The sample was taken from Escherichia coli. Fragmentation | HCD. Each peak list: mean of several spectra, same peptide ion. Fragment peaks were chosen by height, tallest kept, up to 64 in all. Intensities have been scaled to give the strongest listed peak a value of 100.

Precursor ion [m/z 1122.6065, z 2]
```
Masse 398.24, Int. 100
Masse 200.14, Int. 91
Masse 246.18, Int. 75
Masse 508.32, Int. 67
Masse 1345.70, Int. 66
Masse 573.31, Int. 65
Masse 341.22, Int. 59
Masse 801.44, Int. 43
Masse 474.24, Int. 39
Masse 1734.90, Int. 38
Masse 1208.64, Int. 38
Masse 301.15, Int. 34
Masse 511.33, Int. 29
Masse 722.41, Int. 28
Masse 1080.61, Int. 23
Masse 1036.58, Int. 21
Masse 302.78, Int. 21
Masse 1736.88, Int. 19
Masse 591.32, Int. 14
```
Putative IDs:
1. NLLGITTSVHC[Carbamidomethyl]VAGVVDYVVK 90%
Modified residues: carbamidomethylation on C11
Calculated mass: 2243.1984 Da
Explained intensity: 66%
Organism: Escherichia coli
Fragment matches:
ion	m/z
a2	200.14
y2	246.18
b3	341.22
b4	398.24
y4	508.32
b5	511.33
y6	722.41
b10	1036.58
y11	1208.64
y12	1345.70